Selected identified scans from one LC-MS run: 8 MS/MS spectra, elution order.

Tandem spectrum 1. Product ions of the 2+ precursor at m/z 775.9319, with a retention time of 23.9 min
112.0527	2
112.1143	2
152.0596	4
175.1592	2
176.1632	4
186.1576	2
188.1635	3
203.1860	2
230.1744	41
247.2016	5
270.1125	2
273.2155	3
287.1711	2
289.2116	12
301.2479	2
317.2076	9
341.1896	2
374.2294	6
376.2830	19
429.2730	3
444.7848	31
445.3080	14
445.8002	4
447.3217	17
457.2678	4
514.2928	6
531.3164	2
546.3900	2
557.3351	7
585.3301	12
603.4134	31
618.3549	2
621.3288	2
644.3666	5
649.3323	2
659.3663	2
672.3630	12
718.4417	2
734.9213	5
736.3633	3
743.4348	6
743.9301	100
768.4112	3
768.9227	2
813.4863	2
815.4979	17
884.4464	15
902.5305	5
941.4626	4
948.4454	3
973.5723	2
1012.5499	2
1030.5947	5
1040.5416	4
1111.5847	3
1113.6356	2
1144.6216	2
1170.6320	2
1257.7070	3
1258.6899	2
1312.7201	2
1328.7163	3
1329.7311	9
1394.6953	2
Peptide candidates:
1. [TMT6plex]-SGM[Oxidation]GASPDGVAK[TMT6plex]: 90%
Peaks accounted for:
intact tag: 230.1744
internal PDG: 270.1125
a1: 289.2116
b1: 317.2076
b2: 374.2294
y1: 376.2830
y2: 447.3217
b3-CH4SO: 457.2678
b4-CH4SO: 514.2928
y3: 546.3900
b5-CH4SO: 585.3301
y4: 603.4134
b5: 649.3323
b6-CH4SO: 672.3630
y5: 718.4417
b6: 736.3633
p-CH4SO++: 743.9301
y6: 815.4979
b8-CH4SO: 884.4464
y7: 902.5305
b9-CH4SO: 941.4626
b8: 948.4454
y8: 973.5723
y9: 1030.5947
b10-CH4SO: 1040.5416
b11-CH4SO: 1111.5847
y10-CH4SO: 1113.6356

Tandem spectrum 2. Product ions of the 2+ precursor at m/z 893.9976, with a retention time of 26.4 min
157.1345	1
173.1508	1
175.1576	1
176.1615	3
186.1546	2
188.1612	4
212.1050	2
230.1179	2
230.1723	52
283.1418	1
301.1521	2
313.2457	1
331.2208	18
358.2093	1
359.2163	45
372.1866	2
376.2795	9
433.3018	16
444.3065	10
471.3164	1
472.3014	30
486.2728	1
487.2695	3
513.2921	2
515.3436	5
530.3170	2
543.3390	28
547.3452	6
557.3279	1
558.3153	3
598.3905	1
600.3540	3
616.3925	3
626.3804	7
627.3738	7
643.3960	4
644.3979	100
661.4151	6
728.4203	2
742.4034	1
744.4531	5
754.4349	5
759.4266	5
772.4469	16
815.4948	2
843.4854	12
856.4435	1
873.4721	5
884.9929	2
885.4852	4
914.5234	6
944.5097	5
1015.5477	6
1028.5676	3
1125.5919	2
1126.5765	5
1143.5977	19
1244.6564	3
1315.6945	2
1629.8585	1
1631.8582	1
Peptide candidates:
1. [TMT6plex]-ELATQAANDPNGK[TMT6plex]: 98%
Peaks accounted for:
internal PN: 212.1050
internal TQ: 230.1179
intact tag: 230.1723
internal ATQ-H2O: 283.1418
internal ATQ: 301.1521
a1: 331.2208
b1: 359.2163
y1: 376.2795
y2: 433.3018
a2: 444.3065
b2: 472.3014
a3: 515.3436
y3-NH3: 530.3170
b3: 543.3390
y3: 547.3452
b4-H2O: 626.3804
y4-NH3: 627.3738
y4: 644.3979
y5-NH3: 742.4034
a5: 744.4531
b5-H2O: 754.4349
y5: 759.4266
b5: 772.4469
a6: 815.4948
b6: 843.4854
y6-NH3: 856.4435
y6: 873.4721
p-H2O++: 884.9929
p-NH3++: 885.4852
b7: 914.5234
y7: 944.5097
y8: 1015.5477
b8: 1028.5676
b9-H2O: 1125.5919
b9-NH3: 1126.5765
b9: 1143.5977
y10: 1244.6564
y11: 1315.6945

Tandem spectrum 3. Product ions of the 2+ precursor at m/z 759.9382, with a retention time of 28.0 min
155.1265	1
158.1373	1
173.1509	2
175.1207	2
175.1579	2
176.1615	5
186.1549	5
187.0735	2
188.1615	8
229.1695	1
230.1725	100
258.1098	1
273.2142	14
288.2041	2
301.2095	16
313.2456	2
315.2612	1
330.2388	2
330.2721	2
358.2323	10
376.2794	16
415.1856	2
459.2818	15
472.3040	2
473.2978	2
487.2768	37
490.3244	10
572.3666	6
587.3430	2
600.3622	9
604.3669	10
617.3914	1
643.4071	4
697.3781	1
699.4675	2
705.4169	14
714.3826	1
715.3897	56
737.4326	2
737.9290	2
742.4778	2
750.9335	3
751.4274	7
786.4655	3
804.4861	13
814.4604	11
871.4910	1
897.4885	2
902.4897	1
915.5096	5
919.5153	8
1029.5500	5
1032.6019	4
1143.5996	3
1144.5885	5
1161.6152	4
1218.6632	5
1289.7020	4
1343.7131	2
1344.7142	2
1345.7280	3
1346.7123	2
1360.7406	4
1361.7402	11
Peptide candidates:
1. [TMT6plex]-AGEIDVTNNK[TMT6plex]: 99%
Peaks accounted for:
internal GE: 187.0735
intact tag: 230.1725
a1: 273.2142
b1: 301.2095
a2: 330.2388
b2: 358.2323
y1: 376.2794
internal GEID: 415.1856
a3: 459.2818
y2-NH3: 473.2978
b3: 487.2768
y2: 490.3244
a4: 572.3666
y3-NH3: 587.3430
b4: 600.3622
y3: 604.3669
b5-H2O: 697.3781
y4: 705.4169
b5: 715.3897
p-H2O++: 750.9335
p-NH3++: 751.4274
a6: 786.4655
y5: 804.4861
b6: 814.4604
y6-NH3: 902.4897
b7: 915.5096
y6: 919.5153
b8: 1029.5500
y7: 1032.6019
b9: 1143.5996
y9: 1218.6632

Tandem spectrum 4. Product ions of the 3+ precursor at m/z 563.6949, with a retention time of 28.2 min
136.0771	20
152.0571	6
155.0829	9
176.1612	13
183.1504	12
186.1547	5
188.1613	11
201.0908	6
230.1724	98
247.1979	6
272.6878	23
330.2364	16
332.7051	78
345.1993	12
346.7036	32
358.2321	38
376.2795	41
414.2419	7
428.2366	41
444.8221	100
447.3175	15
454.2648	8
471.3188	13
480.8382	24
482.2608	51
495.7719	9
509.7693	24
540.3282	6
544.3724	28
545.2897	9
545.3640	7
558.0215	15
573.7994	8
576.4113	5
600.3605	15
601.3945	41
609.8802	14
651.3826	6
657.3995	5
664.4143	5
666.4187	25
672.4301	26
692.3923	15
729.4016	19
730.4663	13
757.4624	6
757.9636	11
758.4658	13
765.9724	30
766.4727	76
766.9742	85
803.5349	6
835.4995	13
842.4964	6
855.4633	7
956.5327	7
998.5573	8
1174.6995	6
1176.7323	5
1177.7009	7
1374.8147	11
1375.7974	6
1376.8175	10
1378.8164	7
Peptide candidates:
1. [TMT6plex]-QIEELNK[TMT6plex]K[TMT6plex]: 99%
Peaks accounted for:
intact tag: 230.1724
a1: 330.2364
b1: 358.2321
y1: 376.2795
b2: 471.3188
y4++: 480.8382
y5++: 545.3640
p-NH3+++: 558.0215
b3: 600.3605
y6++: 609.8802
b7++: 657.3995
y7++: 666.4187
b4: 729.4016
b5: 842.4964
b6: 956.5327

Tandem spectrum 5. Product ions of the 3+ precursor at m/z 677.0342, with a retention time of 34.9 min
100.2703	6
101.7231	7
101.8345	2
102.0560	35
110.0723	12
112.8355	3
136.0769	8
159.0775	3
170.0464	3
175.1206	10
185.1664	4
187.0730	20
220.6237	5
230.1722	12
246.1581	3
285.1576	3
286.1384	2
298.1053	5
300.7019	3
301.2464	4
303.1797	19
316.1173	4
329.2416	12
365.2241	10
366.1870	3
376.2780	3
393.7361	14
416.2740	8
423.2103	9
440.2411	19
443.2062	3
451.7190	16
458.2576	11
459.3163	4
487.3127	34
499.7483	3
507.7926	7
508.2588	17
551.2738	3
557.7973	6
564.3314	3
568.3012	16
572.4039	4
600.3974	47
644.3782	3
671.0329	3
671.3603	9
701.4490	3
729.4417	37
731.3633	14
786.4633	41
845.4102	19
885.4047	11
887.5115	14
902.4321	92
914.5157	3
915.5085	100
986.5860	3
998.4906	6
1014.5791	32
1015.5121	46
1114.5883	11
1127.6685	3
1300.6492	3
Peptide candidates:
1. [TMT6plex]-VSALEGEVLGNYQHGAR: 99%
Peaks accounted for:
immonium E: 102.0560
immonium H: 110.0723
immonium Y: 136.0769
internal SA: 159.0775
y1: 175.1206
internal EG: 187.0730
y4++: 220.6237
intact tag: 230.1722
y2: 246.1581
internal LGN: 285.1576
internal EGE-H2O: 298.1053
a1: 301.2464
y3: 303.1797
internal EGE: 316.1173
b1: 329.2416
y6++: 366.1870
b2: 416.2740
y7++: 423.2103
y4: 440.2411
y8-NH3++: 443.2062
y8++: 451.7190
a3: 459.3163
b3: 487.3127
y9-NH3++: 499.7483
y9++: 508.2588
y5-NH3: 551.2738
y10++: 557.7973
y5: 568.3012
a4: 572.4039
b4: 600.3974
p-H2O+++: 671.0329
p-NH3+++: 671.3603
a5: 701.4490
b5: 729.4417
y6: 731.3633
b6: 786.4633
y7: 845.4102
y8-NH3: 885.4047
a7: 887.5115
y8: 902.4321
b7: 915.5085
a8: 986.5860
y9-NH3: 998.4906
b8: 1014.5791
y9: 1015.5121
y10: 1114.5883
b9: 1127.6685
y12: 1300.6492

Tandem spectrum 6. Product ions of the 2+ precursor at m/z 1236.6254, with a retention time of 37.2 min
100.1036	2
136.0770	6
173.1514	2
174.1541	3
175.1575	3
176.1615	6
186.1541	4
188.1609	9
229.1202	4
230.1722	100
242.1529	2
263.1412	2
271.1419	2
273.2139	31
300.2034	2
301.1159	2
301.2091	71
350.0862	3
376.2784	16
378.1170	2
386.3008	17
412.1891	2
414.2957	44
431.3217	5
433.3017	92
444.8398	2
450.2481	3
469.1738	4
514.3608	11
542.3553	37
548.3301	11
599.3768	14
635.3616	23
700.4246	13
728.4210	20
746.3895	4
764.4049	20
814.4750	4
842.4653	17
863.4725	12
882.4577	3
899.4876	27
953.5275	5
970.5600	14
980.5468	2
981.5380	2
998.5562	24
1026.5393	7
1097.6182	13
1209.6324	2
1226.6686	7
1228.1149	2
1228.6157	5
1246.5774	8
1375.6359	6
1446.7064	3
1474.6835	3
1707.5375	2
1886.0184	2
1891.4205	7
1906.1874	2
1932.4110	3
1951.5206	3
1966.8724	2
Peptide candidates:
1. [+229.1629]-ALQGENGVVEC[+45.9877]AYVESDGK[+229.1629]: 90%
Peaks accounted for:
immonium Y: 136.0770
internal VE: 229.1202
intact tag: 230.1722
internal LQ: 242.1529
internal YV: 263.1412
internal NGV: 271.1419
a1: 273.2139
internal GEN: 301.1159
b1: 301.2091
internal EC[+45.9877]A: 350.0862
y1: 376.2784
internal VEC[+45.9877]: 378.1170
a2: 386.3008
b2: 414.2957
y2: 433.3017
a3: 514.3608
b3: 542.3553
y3: 548.3301
b4: 599.3768
y4: 635.3616
a5: 700.4246
b5: 728.4210
y5-H2O: 746.3895
y5: 764.4049
a6: 814.4750
b6: 842.4653
y6: 863.4725
b7-NH3: 882.4577
b7: 899.4876
a8: 970.5600
b8-H2O: 980.5468
b8-NH3: 981.5380
b8: 998.5562
y7: 1026.5393
b9: 1097.6182
b10-NH3: 1209.6324
b10: 1226.6686
p-NH3++: 1228.1149
p-NH3++ isotope: 1228.6157
y9: 1246.5774
b12: 1446.7064
y11: 1474.6835

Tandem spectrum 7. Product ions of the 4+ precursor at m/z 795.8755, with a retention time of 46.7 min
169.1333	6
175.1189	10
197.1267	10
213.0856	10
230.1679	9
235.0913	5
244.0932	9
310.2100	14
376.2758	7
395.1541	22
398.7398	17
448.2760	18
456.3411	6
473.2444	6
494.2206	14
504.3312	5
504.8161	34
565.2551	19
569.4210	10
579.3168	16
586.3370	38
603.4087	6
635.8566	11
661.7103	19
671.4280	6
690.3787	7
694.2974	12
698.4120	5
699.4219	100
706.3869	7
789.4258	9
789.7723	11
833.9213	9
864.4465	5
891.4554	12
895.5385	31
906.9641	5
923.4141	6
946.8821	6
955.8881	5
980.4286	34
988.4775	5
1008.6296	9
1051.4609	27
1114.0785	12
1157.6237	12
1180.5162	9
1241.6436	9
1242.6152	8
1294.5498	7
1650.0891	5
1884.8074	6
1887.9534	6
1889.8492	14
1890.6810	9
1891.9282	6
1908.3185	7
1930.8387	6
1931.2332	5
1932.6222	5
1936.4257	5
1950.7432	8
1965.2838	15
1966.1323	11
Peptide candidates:
1. [+229.1629]-DAGLIPVLC[+45.9877]IGETEAENEAGQTEAVC[+45.9877]AR: 90%
Peaks accounted for:
internal PV-CO: 169.1333
y1: 175.1189
internal PV: 197.1267
intact tag: 230.1679
internal EN: 244.0932
internal IPV: 310.2100
y3: 395.1541
y4: 494.2206
y5: 565.2551
b4: 586.3370
a5: 671.4280
y6: 694.2974
b5: 699.4219
b7: 895.5385
y8: 923.4141
y18-H2O++: 946.8821
y18++: 955.8881
y9: 980.4286
b8: 1008.6296
y10: 1051.4609
b9: 1157.6237
y11: 1180.5162
y12: 1294.5498

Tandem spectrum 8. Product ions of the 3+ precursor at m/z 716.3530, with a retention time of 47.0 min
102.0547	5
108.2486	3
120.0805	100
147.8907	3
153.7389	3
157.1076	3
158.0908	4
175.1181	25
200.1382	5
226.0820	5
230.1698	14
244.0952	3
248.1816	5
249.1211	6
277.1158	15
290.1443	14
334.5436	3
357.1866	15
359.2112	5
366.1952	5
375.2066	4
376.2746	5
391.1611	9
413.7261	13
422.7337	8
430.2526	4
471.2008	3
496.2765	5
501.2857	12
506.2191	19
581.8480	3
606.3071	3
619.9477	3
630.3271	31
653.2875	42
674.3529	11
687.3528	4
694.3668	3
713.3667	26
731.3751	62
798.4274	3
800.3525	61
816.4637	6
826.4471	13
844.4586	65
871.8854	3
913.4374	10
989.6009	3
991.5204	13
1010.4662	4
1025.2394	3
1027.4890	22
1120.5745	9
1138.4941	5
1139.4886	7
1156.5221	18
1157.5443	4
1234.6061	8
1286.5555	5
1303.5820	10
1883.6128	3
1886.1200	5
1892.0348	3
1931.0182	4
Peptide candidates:
1. [TMT6plex]-EAAETLFENLFFSEDR: 90%
Peaks accounted for:
immonium E: 102.0547
immonium F: 120.0805
y1-H2O: 157.1076
y1-NH3: 158.0908
y1: 175.1181
intact tag: 230.1698
internal FE-CO: 249.1211
internal FE: 277.1158
y2: 290.1443
b1: 359.2112
internal FEN: 391.1611
b2: 430.2526
b3: 501.2857
y4: 506.2191
b4: 630.3271
y5: 653.2875
b5-H2O: 713.3667
b5: 731.3751
y6: 800.3525
a6: 816.4637
b6-H2O: 826.4471
b6: 844.4586
y7: 913.4374
b7: 991.5204
y8: 1027.4890
b8: 1120.5745
y9-NH3: 1139.4886
y9: 1156.5221
b9: 1234.6061
y10-NH3: 1286.5555
y10: 1303.5820

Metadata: Digestion enzyme: trypsin. The peptide ions were fragmented by HCD.